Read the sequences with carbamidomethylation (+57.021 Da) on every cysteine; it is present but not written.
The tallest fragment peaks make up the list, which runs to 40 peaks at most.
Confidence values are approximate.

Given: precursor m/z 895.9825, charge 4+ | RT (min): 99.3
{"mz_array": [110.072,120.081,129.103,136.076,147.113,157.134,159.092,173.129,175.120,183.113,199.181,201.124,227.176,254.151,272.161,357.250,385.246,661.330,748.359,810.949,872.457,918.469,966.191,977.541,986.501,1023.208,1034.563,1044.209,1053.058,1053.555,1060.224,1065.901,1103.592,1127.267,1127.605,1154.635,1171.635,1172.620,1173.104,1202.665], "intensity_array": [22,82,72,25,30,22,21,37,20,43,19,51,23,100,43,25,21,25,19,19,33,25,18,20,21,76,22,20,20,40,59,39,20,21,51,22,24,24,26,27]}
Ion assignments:
175.120 y1 +R
1034.563 y10
1171.635 y11 +H
1023.208 y31^3
1065.901 y32^3 +Q
1103.592 y33^3 +I
1127.267 y34^3 +A
201.124 b2 +VT
272.161 b3 +A
385.246 b4 +I
183.113 b2-H2O
254.151 b3-H2O
872.457 b18-H2O^2
173.129 a2
357.250 a4
110.072 H immonium
120.081 F immonium
1127.605 y34^3+i
Best match: VTAIQGDVTQAHEVAAAVAGAHVVIHTAGLVDVFGR selected as M+1 [tentative, 60%]

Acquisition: Organism of origin: Homo sapiens. Cleavage enzyme: trypsin. MS2 fragmentation method: HCD.